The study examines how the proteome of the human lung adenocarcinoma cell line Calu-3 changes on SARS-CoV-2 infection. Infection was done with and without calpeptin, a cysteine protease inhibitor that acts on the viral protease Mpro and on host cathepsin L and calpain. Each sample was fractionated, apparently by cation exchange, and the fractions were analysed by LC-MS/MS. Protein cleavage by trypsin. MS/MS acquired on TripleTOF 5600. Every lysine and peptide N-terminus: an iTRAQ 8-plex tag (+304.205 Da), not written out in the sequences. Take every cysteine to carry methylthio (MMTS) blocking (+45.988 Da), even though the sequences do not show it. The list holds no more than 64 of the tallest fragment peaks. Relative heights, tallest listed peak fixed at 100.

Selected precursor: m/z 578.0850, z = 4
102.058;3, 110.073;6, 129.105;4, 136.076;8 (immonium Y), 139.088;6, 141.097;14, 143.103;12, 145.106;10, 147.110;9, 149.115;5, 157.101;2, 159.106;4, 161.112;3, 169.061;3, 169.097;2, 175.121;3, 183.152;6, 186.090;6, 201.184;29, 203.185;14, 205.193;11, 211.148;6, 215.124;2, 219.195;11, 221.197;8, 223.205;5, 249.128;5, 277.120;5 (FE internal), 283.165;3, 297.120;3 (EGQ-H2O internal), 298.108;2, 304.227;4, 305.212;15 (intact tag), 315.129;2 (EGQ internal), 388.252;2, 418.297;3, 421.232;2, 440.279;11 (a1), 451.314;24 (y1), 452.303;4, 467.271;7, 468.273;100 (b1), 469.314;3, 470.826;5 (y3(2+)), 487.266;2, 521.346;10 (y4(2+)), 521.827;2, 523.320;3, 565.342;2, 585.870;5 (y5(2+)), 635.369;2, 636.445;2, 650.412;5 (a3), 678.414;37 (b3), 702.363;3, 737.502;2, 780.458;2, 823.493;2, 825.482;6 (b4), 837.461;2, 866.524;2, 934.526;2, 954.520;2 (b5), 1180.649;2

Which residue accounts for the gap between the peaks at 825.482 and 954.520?
gap=129.038; residue=glutamate (E); residue mass=129.043

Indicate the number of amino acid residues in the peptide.
Its length is 12 residues.

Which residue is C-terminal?
Lysine, i.e. K.

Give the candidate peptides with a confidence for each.
1. YPLFEGQETGKK [99%]

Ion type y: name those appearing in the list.
y1, y3, y4 and y5.

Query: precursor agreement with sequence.
Theory gives m/z 578.0872; the error is then -3.7 ppm.

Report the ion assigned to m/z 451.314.
For m/z 451.314, the assignment is y1: the last residue (K), charge 1+.

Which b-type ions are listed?
b1, b3, b4 and b5.